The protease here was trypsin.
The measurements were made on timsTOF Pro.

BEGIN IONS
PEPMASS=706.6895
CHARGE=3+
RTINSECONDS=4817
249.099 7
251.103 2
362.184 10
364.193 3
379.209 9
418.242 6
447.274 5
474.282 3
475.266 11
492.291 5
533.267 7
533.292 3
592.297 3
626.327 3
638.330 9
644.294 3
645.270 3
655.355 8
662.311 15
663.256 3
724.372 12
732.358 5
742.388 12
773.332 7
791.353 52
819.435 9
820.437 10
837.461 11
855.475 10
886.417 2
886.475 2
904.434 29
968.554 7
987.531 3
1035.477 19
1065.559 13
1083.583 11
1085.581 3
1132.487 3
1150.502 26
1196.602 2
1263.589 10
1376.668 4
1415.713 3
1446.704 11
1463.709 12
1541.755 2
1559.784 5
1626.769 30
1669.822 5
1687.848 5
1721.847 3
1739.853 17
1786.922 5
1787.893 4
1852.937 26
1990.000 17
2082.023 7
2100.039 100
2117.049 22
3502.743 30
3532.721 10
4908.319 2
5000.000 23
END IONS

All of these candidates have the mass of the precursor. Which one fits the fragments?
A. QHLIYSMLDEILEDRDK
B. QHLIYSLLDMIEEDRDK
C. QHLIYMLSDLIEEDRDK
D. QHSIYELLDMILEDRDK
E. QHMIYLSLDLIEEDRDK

Pick B, QHLIYSLLDMIEEDRDK.

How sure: secure, 99%
Labelled peaks:
  249.099 b2-NH3
  251.103 internal-YS
  362.184 b3-NH3
  379.209 b3
  418.242 y3
  474.282 b4-H2O
  475.266 b4-NH3
  492.291 b4
  533.267 y4
  533.292 b9-H2O++
  638.330 b5-NH3
  644.294 y5-H2O
  655.355 b5
  662.311 y5
  724.372 b6-H2O
  732.358 y12++
  742.388 b6
  791.353 y6
  837.461 b7-H2O
  855.475 b7
  886.417 y7-H2O
  904.434 y7
  968.554 b8
  1035.477 y8
  1083.583 b9
  1132.487 y9-H2O
  1150.502 y9
  1196.602 b10-H2O
  1263.589 y10
  1376.668 y11
  1463.709 y12
  1626.769 y13
  1721.847 y14-H2O
  1739.853 y14
  1852.937 y15
  1990.000 y16